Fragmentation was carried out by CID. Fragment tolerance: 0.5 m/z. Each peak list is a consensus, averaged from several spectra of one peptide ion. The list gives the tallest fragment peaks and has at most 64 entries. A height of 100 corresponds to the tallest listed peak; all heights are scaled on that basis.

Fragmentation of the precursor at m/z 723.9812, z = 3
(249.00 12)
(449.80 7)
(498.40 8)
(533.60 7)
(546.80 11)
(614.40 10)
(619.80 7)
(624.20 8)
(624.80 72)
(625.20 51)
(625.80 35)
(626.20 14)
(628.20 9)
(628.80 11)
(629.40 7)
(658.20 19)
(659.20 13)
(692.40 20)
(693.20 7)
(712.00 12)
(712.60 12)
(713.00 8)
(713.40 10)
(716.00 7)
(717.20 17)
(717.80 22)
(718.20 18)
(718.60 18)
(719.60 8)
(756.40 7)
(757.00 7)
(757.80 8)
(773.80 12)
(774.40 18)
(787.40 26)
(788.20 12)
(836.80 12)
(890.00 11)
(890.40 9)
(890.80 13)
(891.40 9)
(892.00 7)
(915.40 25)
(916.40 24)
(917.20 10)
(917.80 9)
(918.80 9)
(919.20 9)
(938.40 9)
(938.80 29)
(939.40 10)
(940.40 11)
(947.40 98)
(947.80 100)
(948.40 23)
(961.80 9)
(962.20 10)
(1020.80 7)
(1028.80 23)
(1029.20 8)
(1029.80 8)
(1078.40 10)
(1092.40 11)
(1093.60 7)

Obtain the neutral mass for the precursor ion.
That works out to 2168.922 Da: (m/z − 1.00728) × 3.

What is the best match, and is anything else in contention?
#1 IYDTMLHM[Oxidation]AYQEC[Carbamidomethyl]YSTK (95%)

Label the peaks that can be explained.
947.80  y15^2+
787.40  y6
915.40  y7
1028.80  y16^2+
692.40  b11^2+
658.20  y5
718.20  p-H2O^3+
717.20  y11^2+
836.80  b13^2+
773.80  y12^2+
1092.40  b9
890.00  y14^2+
546.80  b9^2+
962.20  b15^2+
1078.40  y8
628.20  b10^2+
498.40  y4
624.20  b5
1093.60  b9 iso1
757.00  b12^2+

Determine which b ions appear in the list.
b5, b9, b10, b11, b12, b13 and b15.